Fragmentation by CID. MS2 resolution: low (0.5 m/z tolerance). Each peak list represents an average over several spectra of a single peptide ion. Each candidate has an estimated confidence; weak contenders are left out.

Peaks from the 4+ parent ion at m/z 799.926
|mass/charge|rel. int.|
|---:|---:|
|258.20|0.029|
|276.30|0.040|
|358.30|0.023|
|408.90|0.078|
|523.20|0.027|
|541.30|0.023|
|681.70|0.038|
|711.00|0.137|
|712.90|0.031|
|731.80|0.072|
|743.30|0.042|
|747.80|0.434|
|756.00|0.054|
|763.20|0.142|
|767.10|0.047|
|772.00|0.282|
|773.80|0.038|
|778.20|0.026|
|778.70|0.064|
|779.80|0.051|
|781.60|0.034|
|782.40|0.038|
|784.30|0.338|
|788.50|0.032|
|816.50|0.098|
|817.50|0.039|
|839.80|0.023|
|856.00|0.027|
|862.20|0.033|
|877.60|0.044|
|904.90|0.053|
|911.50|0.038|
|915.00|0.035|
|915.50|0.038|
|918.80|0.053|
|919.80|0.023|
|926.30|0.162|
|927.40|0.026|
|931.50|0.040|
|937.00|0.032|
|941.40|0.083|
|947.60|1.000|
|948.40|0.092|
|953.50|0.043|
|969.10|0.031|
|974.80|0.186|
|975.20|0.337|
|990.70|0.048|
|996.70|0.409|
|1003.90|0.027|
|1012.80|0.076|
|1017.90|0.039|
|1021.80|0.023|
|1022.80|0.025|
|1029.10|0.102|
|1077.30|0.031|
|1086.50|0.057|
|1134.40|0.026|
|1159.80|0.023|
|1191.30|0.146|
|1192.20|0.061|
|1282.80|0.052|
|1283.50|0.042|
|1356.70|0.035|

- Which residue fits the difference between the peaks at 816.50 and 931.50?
  Peak-to-peak difference 115.00; matches aspartate (D), residue mass 115.03.

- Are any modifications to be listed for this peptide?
  Yes. To report: oxidation on M19.

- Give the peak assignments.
  y2 276.30; y7 816.50; y8 931.50; y20+++ 763.20; y25+++ 947.60; b3 358.30; b8 911.50; b15++ 862.20; b16++ 918.80; b17++ 975.20; b19++ 1077.30; b21++ 1191.30; y2-H2O 258.20; y25-H2O+++ 941.40; y7 isotope 817.50

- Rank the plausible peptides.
  LPFPIIDDKDRDLAILLGM[+15.9949]LDPAEKDEK 0.99

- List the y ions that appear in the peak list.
  y2, y7, y8, y20 and y25.

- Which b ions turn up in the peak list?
  b3, b8, b15, b16, b17, b19 and b21.

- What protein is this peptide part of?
  Peroxiredoxin-6 (Prdx6, O35244), residues 98 to 125.

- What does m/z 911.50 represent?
  m/z 911.50 is b8: the first 8 residues (LPFPIIDD), charge 1+.